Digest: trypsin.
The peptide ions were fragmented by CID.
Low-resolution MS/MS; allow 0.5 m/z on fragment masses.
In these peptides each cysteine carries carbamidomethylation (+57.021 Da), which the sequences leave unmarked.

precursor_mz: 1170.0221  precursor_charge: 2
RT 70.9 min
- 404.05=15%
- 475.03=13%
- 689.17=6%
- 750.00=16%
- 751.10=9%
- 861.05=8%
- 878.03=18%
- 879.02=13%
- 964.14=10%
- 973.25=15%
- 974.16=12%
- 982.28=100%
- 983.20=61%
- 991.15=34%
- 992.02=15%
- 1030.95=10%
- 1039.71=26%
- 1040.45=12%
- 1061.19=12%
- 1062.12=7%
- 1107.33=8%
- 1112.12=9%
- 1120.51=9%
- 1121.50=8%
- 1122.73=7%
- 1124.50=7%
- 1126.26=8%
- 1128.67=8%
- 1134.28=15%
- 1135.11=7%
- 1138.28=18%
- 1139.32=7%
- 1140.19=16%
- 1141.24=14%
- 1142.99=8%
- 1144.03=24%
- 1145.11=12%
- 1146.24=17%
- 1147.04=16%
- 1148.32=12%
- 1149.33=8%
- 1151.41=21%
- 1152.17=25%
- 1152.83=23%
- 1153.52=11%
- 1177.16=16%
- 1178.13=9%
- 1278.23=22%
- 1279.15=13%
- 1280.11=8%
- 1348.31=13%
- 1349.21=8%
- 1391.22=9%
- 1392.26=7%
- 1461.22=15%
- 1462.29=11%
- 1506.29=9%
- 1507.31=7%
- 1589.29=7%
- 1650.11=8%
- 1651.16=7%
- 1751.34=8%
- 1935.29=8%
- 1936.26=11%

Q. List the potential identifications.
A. FLDPDTGSDLTWLQCDAPCK (secure, 99%)

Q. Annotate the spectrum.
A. 982.28 [y17(2+)], 991.15 [y8], 1039.71 [y18(2+)], 1278.23 [y10], 878.03 [y7], 1177.16 [y9], 750.00 [y6], 1134.28 [a11], 1461.22 [b13], 992.02 [y8 isotope], 973.25 [y8-H2O or y17-H2O(2+)], 404.05 [y3], 1279.15 [y10 isotope], 475.03 [y4], 1348.31 [b12], 879.02 [y7 isotope], 1061.19 [b10], 1462.29 [b13 isotope], 1391.22 [y11], 1178.13 [y9 isotope], 1506.29 [y12], 751.10 [y6 isotope], 1349.21 [b12 isotope], 1751.34 [y15], 861.05 [y7-NH3], 1392.26 [y11 isotope], 1589.29 [b14], 1507.31 [y12 isotope], 1062.12 [b10 isotope], 689.17 [b6]